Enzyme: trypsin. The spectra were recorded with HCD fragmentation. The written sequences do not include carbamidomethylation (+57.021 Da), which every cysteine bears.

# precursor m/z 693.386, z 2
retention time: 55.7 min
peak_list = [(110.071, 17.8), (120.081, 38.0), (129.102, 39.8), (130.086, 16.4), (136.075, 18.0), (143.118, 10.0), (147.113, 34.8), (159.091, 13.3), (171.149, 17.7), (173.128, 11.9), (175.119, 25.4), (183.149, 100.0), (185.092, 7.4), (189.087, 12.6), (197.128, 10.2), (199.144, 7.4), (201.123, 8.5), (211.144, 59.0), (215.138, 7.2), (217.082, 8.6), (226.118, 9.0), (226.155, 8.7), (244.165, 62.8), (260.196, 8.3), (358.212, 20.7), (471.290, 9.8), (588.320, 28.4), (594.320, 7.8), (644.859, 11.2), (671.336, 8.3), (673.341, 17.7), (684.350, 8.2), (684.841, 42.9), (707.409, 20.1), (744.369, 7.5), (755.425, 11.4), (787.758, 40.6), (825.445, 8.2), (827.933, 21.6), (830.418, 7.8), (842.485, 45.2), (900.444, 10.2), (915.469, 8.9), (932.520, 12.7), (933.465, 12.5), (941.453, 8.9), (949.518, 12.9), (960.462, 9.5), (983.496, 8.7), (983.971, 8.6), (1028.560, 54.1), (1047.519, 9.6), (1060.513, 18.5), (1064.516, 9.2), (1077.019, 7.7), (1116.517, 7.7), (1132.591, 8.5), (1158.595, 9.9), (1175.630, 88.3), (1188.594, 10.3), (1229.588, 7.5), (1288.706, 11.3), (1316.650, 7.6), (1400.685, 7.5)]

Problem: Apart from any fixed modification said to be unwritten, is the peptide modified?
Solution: No, none to report.

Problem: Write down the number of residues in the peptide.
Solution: Number of residues: 11.

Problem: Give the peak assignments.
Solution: y1 = 147.113 | y2 = 260.196 | y4 = 471.290 | y7 = 842.485 | y8 = 1028.560 | y9 = 1175.630 | y9^2 = 588.320 | y10 = 1288.706 | y10^2 = 644.859 | b2 = 211.144 | b3 = 358.212 | b7 = 915.469 | y1-H2O = 129.102 | y1-NH3 = 130.086 | y7-NH3 = 825.445 | y9-NH3 = 1158.595 | a2 = 183.149 | imm(F) = 120.081 | imm(W) = 159.091

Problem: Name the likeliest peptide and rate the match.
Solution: PIFWSQRPNLK
Probability: 99%
Also possible: none in contention

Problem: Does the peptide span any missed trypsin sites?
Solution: No.